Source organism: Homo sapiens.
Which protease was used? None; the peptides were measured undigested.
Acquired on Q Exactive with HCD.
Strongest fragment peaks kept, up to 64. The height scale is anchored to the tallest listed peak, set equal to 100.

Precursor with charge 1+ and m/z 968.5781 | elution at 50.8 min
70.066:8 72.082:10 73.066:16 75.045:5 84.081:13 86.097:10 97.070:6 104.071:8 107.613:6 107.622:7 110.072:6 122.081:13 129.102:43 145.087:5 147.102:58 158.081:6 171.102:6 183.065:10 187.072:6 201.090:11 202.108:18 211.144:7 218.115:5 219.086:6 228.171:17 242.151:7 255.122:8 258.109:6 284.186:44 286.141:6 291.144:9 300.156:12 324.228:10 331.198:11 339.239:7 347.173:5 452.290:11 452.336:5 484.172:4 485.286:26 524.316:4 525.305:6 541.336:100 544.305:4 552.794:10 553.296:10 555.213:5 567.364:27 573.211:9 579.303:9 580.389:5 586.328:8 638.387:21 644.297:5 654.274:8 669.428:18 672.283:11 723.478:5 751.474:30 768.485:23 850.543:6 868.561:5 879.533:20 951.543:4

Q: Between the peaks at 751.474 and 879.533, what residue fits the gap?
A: Difference 128.059, in line with glutamine (Q) (residue mass 128.059).

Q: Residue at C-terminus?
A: A (alanine).

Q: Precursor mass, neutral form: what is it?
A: M = (m/z − 1.00728) × 1 = 967.571 Da.

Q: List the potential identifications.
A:
#1 AEVKPILQA (very high, 99%)

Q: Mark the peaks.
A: [(541.336, "y5"), (751.474, "b7"), (638.387, "b6"), (879.533, "b8"), (669.428, "y6"), (84.081, "imm K-17"), (300.156, "b3"), (331.198, "y3"), (452.290, "int(PILQ)"), (201.090, "b2"), (324.228, "int(PIL)"), (86.097, "imm L/I"), (72.082, "imm V"), (70.066, "imm P"), (339.239, "int(KPI)"), (525.305, "b5"), (723.478, "a7"), (218.115, "y2"), (524.316, "y5-17")]

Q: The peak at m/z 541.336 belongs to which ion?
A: m/z 541.336: y5, the last 5 residues (PILQA), charge 1+.